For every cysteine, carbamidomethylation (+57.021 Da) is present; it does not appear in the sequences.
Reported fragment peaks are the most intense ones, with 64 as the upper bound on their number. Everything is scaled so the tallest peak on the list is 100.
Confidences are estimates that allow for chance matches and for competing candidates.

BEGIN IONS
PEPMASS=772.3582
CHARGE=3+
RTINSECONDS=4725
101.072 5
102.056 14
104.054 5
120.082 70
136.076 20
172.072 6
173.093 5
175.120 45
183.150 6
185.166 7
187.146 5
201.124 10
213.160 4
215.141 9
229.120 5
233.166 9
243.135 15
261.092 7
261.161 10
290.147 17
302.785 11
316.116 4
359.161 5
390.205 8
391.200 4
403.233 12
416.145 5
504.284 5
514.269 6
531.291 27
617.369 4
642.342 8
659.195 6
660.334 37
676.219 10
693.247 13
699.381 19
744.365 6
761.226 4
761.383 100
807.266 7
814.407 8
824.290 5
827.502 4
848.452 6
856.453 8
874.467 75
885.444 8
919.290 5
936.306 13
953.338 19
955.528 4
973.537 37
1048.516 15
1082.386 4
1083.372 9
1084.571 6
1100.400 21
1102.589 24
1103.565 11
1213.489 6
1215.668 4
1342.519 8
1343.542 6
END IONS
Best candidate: NGDENYMEFLEVLTEQLDR
ID confidence: 0.99
Other contenders: none
Modified residues: none; Calculated mass: 2314.0423 Da; Mass error: +4.5 ppm; Intensity explained: 84%; Bond coverage: 15 of 18; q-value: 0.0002; Neutral mass: 2314.053 Da
Interpreted peaks: 175.120 is y1+ +R; 290.147 is y2+ +D; 403.233 is y3+ +L; 531.291 is y4+ +Q; 660.334 is y5+ +E; 761.383 is y6+ +T; 874.467 is y7+ +L; 973.537 is y8+ +V; 1102.589 is y9+ +E; 1215.668 is y10+ +L; 172.072 is b2+ +NG; 416.145 is b4+ +DE; 693.247 is b6+ +NY; 824.290 is b7+ +M; 953.338 is b8+ +E; 1100.400 is b9+ +F; 1213.489 is b10+ +L; 1342.519 is b11+ +E; 514.269 is y4-NH3+; 744.365 is y6-NH3+; 856.453 is y7-H2O+; 955.528 is y8-H2O+; 1084.571 is y9-H2O+; 676.219 is b6-NH3+; 807.266 is b7-NH3+; 936.306 is b8-NH3+; 1082.386 is b9-H2O+; 1083.372 is b9-NH3+; 185.166 is int. VL-CO; 187.146 is int. LT-CO; 201.124 is int. EV-CO; 213.160 is int. VL; 215.141 is int. LT; 229.120 is int. EV; 233.166 is int. FL-CO; 243.135 is int. LE; 261.092 is int. ME; 261.161 is int. FL; 390.205 is int. EFL; 101.072 is immonium Q; 102.056 is immonium E; 104.054 is immonium M; 120.082 is immonium F; 136.076 is immonium Y
Likely co-fragmented peptide: TAAFLLPILSQIYADGPGEALR (3+), giving 173.093 is b2+; 391.200 is b4+; 504.284 is b5+; 617.369 is b6+; 699.381 is y7+; 814.407 is y8+; 827.502 is b8+; 885.444 is y9+; 1048.516 is y10+

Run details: Organisms in this study: Mus musculus and Rattus norvegicus. Proteolysis: trypsin. Ions fragmented via HCD.